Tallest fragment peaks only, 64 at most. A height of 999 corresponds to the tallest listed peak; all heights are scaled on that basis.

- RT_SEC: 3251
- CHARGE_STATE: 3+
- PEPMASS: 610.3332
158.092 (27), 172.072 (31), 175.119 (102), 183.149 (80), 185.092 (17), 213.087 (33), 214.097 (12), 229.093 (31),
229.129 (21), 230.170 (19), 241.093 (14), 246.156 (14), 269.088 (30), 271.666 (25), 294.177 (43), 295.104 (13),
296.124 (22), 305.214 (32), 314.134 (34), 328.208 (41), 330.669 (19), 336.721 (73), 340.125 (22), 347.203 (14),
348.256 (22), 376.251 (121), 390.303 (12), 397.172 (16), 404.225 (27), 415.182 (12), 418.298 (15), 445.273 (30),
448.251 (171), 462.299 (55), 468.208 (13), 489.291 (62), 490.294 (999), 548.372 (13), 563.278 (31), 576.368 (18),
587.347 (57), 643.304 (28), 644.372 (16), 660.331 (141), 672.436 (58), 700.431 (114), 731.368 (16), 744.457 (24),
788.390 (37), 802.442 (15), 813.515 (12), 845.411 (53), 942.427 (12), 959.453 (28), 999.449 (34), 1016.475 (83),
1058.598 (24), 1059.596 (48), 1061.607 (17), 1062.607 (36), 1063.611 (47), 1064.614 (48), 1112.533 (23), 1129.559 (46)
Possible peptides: {"[TMTpro]-ANPIIGNGGAPDTTAR": "99%"}
Elemental formula: C71[13C]7H130N22[15N]2O26 | Monoisotopic mass: 1827.9764 Da | Precursor mass error: +0.8 ppm | Explained intensity: 75% | Bond coverage: 15 of 15 | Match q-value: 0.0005 | Protein: Carbamoyl-phosphate synthase [ammonia], mitochondrial (Cps1, P07756) | Residues: 97-112 | Organism: Rattus norvegicus | Neutral mass: 1827.978 Da | Peptide ends: one end was not made by the enzyme
Fragment ions: 175.119 is y1, 246.156 is y2, 347.203 is y3, 448.251 is y4, 563.278 is y5, 660.331 is y6, 330.669 is y6++, 731.368 is y7, 788.390 is y8, 845.411 is y9, 959.453 is y10, 1016.475 is y11, 1129.559 is y12, 376.251 is b1, 490.294 is b2, 587.347 is b3, 700.431 is b4, 813.515 is b5, 158.092 is y1-NH3, 229.129 is y2-NH3, 643.304 is y6-NH3, 942.427 is y10-NH3, 999.449 is y11-NH3, 1112.533 is y12-NH3, 348.256 is a1, 462.299 is a2, 672.436 is a4, 172.072 is internal-GN, 185.092 is internal-PD-CO, 213.087 is internal-PD, 229.093 is internal-GNG, 296.124 is internal-PDT-H2O, 314.134 is internal-PDT, 415.182 is internal-PDTT, 305.214 is intact tag

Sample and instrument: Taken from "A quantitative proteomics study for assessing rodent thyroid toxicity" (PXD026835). The sample is from Rattus norvegicus. Recorded for this sample: strain: Wistar (RjHan:WI), male; material: liver; fraction: 2. Digestion: trypsin. Fragmentation by HCD; spectra measured on Q Exactive HF.